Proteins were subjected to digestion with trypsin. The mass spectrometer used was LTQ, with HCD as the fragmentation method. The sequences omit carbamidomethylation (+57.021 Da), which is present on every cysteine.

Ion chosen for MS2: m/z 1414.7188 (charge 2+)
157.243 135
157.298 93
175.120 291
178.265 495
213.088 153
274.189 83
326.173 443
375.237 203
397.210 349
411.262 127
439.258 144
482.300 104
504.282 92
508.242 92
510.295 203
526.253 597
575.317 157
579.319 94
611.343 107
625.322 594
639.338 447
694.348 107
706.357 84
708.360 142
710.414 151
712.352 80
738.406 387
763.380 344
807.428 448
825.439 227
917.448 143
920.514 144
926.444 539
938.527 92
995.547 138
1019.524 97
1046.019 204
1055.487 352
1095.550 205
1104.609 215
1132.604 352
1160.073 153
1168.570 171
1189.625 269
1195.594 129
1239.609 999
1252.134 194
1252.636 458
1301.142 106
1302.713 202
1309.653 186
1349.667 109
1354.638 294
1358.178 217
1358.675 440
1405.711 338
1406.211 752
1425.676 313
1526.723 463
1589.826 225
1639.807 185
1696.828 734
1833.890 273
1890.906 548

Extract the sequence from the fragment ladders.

The neutral mass is 2827.423 Da for the 2+ precursor at m/z 1414.7188.

y ions in order from the C-terminus, measured from water plus a proton (19.018):
y1 175.120: +156.102 = R
y2 274.189: +99.069 = V
y3 375.237: +101.048 = T
y4 504.282: +129.045 = E
y5 575.317: +71.035 = A
y6 706.357: +131.040 = M
y7 763.380: +57.023 = G
y8 926.444: +163.064 = Y
y9 1055.487: +129.043 = E
y10 1168.570: +113.083 = L/I
y11 1239.609: +71.039 = A
y12 1354.638: +115.029 = D
y13 1425.676: +71.038 = A
y14 1526.723: +101.047 = T
y15 1639.807: +113.084 = L/I
y16 1696.828: +57.021 = G
y17 1833.890: +137.062 = H
y18 1890.906: +57.016 = G
What remains between the final y ion and the whole peptide (MH+)? 937.52 = an open gap

The b ions, taken from the N-terminus, build up from a proton (1.007):
b(n) 326.173: +325.166 = an open gap
b(n) 439.258: +113.085 = L/I
b(n) 510.295: +71.037 = A
b(n) 639.338: +129.043 = E
b(n) 738.406: +99.068 = V
b(n) 825.439: +87.033 = S
b(n) 938.527: +113.088 = L/I
b(n) 995.547: +57.020 = G
b(n) 1132.604: +137.057 = H
b(n) 1189.625: +57.021 = G
b(n) 1302.713: +113.088 = L/I
b(n) 1589.826: +287.113 = possibly T + W

What the steps support is {325.166}LAEVSLGHGLTADALEYGMAETVR; they leave the rest open. L stands for leucine or isoleucine, which have the same mass.

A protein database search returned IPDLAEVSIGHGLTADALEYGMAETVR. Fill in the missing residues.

IPD weighs 325.164, for the gap of 325.166.
Its calculated mass is 2827.406 Da, and the precursor gives 2827.423.

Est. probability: 0.99
Assigned peaks:
1239.609	y11
1406.211	precursor-NH3++
1696.828	y16
526.253	internal PDLAE
625.322	internal PDLAEV
1890.906	y18
926.444	y8
1526.723	y14
1252.636	y24++ isotope
807.428	b8-H2O
639.338	b6
326.173	b3
1358.675	y26++ isotope
738.406	b7
1132.604	b11
1055.487	y9
397.210	internal PDLA
763.380	y7
1405.711	precursor-H2O++
1425.676	y13
1354.638	y12
175.120	y1
1833.890	y17
1189.625	b12
825.439	b8
1589.826	b16
1358.178	y26++
1104.609	a11
1095.550	y21++
1046.019	y20++
510.295	b5
375.237	y3
1302.713	b13
1252.134	y24++
1309.653	y25++
1639.807	y15
1168.570	y10
575.317	y5
213.088	internal PD
1160.073	y22++
710.414	a7
439.258	b4
920.514	b9-H2O
917.448	y17++
995.547	b10
1195.594	y23++
411.262	a4
1349.667	y26-NH3++
611.343	a6
1301.142	y25-NH3++
482.300	a5
504.282	y4
938.527	b9
706.357	y6
274.189	y2